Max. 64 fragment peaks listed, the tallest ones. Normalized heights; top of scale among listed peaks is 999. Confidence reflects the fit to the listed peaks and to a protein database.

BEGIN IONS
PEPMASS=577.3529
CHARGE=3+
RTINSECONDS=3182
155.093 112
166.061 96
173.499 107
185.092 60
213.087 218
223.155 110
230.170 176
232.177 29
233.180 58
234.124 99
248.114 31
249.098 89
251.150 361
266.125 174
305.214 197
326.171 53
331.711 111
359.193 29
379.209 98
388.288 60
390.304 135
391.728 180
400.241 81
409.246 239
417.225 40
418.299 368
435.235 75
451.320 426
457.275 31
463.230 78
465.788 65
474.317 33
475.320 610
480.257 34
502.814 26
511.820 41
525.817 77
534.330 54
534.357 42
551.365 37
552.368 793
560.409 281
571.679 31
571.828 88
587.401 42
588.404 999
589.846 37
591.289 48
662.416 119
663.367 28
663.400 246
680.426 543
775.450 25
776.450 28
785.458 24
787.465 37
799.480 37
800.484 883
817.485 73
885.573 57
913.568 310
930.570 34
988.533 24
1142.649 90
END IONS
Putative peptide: [+304.2071]-IGIPDLHQTK[+304.2071]
Match confidence: secure
Competing matches: -
Error: -0.9 ppm
Intensity explained: 84%
Cleavages seen: 8 of 9
Protein: SH3 and multiple ankyrin repeat domains protein 1 (Shank1, Q9WV48)
Species: Rattus norvegicus
Peak identities:
  185.092 int. PD-CO
  213.087 int. PD
  223.155 int. LH-CO
  251.150 int. LH
  266.125 int. HQ
  305.214 whole tag
  326.171 int. IPD
  331.711 y3-H2O++
  379.209 int. LHQ
  390.304 a1
  400.241 y4-H2O++
  409.246 y4++
  418.299 b1
  451.320 y1
  457.275 y5-NH3++
  463.230 int. PDLH
  465.788 y5++
  475.320 b2
  480.257 int. LHQT
  525.817 b7++
  534.357 y2-H2O
  552.368 y2
  560.409 a3
  571.679 prec-NH3+++
  571.828 y7++
  588.404 b3
  589.846 b8++
  591.289 int. PDLHQ
  662.416 y3-H2O
  663.400 y3-NH3
  680.426 y3
  799.480 y4-H2O
  800.484 b5
  817.485 y4
  885.573 a6
  913.568 b6
  930.570 y5
  1142.649 y7

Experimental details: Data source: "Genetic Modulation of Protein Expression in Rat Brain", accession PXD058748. Taxonomy: Rattus norvegicus. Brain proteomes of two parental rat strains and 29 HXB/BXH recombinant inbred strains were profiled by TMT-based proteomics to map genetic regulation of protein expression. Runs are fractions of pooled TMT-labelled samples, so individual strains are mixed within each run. Whole brain lysed in urea, Lys-C and trypsin digestion, 11-plex or 16-plex TMT labelling, offline basic reversed-phase fractionation, acidic LC-MS/MS on Orbitrap Fusion. The peptides result from digestion with trypsin. The measurements used Orbitrap Fusion as the mass spectrometer and HCD for fragmentation.